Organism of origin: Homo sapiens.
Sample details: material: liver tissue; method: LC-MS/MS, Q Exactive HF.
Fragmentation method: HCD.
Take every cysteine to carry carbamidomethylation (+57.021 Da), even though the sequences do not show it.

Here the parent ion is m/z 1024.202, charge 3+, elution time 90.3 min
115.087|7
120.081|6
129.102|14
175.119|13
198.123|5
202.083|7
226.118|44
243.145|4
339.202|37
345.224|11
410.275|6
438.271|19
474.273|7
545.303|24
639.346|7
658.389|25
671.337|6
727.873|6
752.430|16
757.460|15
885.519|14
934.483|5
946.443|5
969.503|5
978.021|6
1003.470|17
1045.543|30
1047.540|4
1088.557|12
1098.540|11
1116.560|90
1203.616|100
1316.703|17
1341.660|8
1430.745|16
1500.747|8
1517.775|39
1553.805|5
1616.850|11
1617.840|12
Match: LKEGTDSSQGIPQLVSNISACQVIAEAVR
Certainty: 99%
Modified residues: only the fixed ones
Explained intensity: 92%
Bonds covered: 18 of 28
Protein: T-complex protein 1 subunit eta (CCT7, Q99832)
Location: 9-37
Neutral mass: 3069.584 Da
Order taken from the database: L1-Q9, P12-Q13, A27-V28
Fragment annotation: 175.119 y1, 198.123 int(PQ-28), 202.083 int(SN), 226.118 int(PQ), 339.202 int(IPQ), 345.224 y3, 438.271 int(PQLV), 474.273 y4, 545.303 y5, 639.346 int(PQLVSN), 658.389 y6, 671.337 b13(2+), 727.873 b14(2+), 757.460 y7, 885.519 y8, 934.483 b18(2+), 946.443 b9, 969.503 b19-17(2+), 978.021 b19(2+), 1003.470 b10, 1045.543 y9, 1088.557 a11, 1098.540 b11-18, 1116.560 b11, 1203.616 y11, 1316.703 y12, 1341.660 b13, 1430.745 y13, 1500.747 y14-17, 1517.775 y14, 1553.805 b15, 1616.850 y15, 1617.840 y15 iso1